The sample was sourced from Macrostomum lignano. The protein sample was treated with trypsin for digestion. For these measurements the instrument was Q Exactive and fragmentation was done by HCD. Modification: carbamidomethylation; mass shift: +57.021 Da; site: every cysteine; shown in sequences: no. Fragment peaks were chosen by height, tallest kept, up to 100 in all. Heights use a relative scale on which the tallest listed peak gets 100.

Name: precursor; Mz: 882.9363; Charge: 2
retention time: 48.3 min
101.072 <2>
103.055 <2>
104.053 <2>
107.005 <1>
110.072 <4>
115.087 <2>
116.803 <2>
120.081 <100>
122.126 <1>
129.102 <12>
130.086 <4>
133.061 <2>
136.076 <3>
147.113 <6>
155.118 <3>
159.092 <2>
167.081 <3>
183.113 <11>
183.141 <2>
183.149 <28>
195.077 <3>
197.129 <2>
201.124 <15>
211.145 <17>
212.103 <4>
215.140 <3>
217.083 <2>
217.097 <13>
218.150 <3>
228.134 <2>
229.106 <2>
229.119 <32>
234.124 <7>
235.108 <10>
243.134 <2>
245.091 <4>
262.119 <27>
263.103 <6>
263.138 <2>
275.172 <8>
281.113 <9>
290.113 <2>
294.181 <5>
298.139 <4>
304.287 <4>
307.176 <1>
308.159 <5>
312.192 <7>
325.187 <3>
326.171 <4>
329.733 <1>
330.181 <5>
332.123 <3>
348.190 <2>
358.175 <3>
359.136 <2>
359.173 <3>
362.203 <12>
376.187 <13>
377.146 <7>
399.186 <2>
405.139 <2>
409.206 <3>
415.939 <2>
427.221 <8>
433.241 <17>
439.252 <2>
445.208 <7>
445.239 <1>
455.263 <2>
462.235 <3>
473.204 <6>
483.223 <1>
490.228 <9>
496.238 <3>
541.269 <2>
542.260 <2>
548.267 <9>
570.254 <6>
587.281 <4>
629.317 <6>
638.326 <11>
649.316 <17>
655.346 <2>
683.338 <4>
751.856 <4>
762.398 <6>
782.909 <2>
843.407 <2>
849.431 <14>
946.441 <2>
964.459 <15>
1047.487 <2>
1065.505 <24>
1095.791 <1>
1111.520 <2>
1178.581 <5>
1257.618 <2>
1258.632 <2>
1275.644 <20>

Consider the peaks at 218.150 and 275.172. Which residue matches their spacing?
The separation is 57.022, consistent with glycine (G) at residue mass 57.021.

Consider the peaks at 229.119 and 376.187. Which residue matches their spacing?
The gap is 147.068, which matches phenylalanine (F), residue mass 147.068.

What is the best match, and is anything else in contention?
  LDFNPLTDSLTDASGAK, probability 0.99

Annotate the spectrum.
imm(F) at 120.081, y1-H2O at 129.102, y1-NH3 at 130.086, y1 at 147.113, int PL-CO at 183.149, int LT-H2O at 197.129, a2 at 201.124, int PL at 211.145, int NP at 212.103, int LT at 215.140, int TD at 217.083, y2 at 218.150, b2 at 229.119, int FN-CO at 234.124, int DF-CO at 235.108, int FN at 262.119, int DF at 263.103, y3 at 275.172, int PLT-H2O at 294.181, int PLT at 312.192, int NPL at 325.187, a3 at 348.190, b3-H2O at 358.175, int FNP at 359.173, y4 at 362.203, b3 at 376.187, int DFN at 377.146, int PLTD at 427.221, y5 at 433.241, a4 at 462.235, b4-NH3 at 473.204, b4 at 490.228, y6 at 548.267, b5-NH3 at 570.254, b5 at 587.281, y13-H2O 2+ at 629.317, y13 2+ at 638.326, y7 at 649.316, b6-NH3 at 683.338, y8 at 762.398, y9 at 849.431, y10-H2O at 946.441, y10 at 964.459, y11-H2O at 1047.487, y11 at 1065.505, y12 at 1178.581, y13 at 1275.644

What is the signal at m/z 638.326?
What appears at m/z 638.326 is y13 2+, namely the last 13 residues (PLTDSLTDASGAK), charge 2+.

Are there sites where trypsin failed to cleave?
There are none.